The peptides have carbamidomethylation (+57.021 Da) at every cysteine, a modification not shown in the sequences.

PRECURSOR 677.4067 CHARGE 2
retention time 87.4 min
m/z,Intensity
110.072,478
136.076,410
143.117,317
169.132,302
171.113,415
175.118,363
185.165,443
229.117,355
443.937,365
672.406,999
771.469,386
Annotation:
175.118 → y1 +R
672.406 → y6
771.469 → y7 +V
171.113 → b2 +VA
143.117 → a2
229.117 → internal EV
Leading candidate: VAAEVLVPISSIR
Certainty: 90%
Next best: none found
Formula: C61H108N16O18 | Theoretical neutral mass: 1352.8028 Da | Mass error: -2.9 ppm | Measured neutral mass: 1352.799 Da | Stretches of unproven order: V1-A2, A3-L6, P8-I12

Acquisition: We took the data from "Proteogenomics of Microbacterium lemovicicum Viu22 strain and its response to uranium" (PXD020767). The sample was sourced from Microbacterium sp. LEw-1055. Sample conditions: strain: Viu22. The sample was digested using trypsin. Spectrometer: Q Exactive HF.